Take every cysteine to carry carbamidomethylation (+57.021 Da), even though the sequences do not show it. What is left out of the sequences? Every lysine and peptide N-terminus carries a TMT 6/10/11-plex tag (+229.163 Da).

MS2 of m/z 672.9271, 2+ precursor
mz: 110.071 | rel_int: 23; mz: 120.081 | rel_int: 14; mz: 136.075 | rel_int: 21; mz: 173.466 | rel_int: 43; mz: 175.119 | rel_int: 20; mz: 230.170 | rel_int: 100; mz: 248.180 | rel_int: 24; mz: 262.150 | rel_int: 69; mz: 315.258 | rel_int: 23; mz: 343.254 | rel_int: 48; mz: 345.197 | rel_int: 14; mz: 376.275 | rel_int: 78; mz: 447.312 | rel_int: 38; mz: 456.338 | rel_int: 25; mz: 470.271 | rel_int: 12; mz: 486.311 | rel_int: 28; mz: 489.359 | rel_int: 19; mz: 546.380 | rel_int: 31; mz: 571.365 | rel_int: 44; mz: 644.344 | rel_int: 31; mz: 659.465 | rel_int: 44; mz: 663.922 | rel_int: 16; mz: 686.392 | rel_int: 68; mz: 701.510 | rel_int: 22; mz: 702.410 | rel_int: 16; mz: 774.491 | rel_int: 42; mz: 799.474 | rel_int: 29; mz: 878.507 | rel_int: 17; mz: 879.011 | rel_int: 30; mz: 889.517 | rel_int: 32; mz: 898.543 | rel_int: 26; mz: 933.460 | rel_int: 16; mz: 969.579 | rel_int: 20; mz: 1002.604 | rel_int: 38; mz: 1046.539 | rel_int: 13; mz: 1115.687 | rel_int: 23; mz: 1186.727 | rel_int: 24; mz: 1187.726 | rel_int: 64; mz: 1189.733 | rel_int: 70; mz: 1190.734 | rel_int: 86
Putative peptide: IIDDALVK, probability 40%; or IDIDALVK, probability 20%; or IDIDLAVK, probability 15%
Explained peaks (top candidate):
230.170 → cleaved tag
376.275 → y1
686.392 → b4
343.254 → b1
571.365 → b3
659.465 → y4
774.491 → y5
1002.604 → y7
889.517 → y6
456.338 → b2
315.258 → a1
969.579 → b7
663.922 → prec-18^2

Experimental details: The sample is from Thermochaetoides thermophila. Sample details: strain: CGMCC 3.17990; material: mycelium; medium: CCM medium; time: 3 days growth; temperature: 30, 50 and 55 °C mixed in one TMT set; fraction: 2. Proteolytic enzyme: trypsin. Fragmentation: HCD; instrument: Q Exactive Plus.